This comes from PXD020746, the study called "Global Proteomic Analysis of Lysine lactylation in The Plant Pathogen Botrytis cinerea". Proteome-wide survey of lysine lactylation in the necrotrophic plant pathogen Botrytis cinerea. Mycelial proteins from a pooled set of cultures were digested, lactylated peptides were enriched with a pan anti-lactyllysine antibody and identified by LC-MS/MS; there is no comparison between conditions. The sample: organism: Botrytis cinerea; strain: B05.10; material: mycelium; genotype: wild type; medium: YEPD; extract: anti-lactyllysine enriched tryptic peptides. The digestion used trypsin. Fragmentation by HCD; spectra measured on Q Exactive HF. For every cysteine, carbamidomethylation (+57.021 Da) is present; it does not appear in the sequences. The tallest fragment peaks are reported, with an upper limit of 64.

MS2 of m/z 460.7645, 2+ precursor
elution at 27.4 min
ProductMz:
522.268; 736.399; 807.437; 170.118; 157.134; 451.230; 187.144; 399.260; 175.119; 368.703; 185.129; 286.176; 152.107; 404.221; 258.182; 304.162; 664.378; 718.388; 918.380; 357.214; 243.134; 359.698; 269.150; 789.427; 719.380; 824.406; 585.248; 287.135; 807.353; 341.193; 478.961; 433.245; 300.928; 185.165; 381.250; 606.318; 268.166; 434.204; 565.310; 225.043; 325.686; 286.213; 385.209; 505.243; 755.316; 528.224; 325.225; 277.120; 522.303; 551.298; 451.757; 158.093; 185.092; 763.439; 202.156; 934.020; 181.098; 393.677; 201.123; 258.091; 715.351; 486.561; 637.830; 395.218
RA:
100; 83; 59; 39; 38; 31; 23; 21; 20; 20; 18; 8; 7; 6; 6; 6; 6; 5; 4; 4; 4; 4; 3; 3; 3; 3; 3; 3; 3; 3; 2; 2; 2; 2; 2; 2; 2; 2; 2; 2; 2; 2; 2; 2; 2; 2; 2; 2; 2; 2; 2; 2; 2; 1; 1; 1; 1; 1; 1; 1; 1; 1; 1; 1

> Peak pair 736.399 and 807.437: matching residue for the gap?
It works out to 71.038, which fits alanine (A) (residue mass 71.037).

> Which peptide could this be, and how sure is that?
1) LAK[hydroxyisobutyryl]AFER | 90%

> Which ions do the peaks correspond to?
157.134 a2 | 158.093 y1-NH3 | 175.119 y1 | 185.129 b2 | 258.182 int(AK[hydroxyisobutyryl]-CO) | 277.120 int(FE) | 286.176 int(AK[hydroxyisobutyryl]) | 287.135 y2-NH3 | 304.162 y2 | 357.214 int(AK[hydroxyisobutyryl]A) | 359.698 y5-H2O^2 | 368.703 y5^2 | 381.250 b3-H2O | 395.218 y6-H2O^2 | 399.260 b3 | 404.221 y6^2 | 433.245 int(K[hydroxyisobutyryl]AF) | 434.204 y3-NH3 | 451.230 y3 | 451.757 parent-H2O^2 | 505.243 y4-NH3 | 522.268 y4 | 718.388 y5-H2O | 736.399 y5 | 789.427 y6-H2O | 807.437 y6

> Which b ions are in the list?
b2 and b3.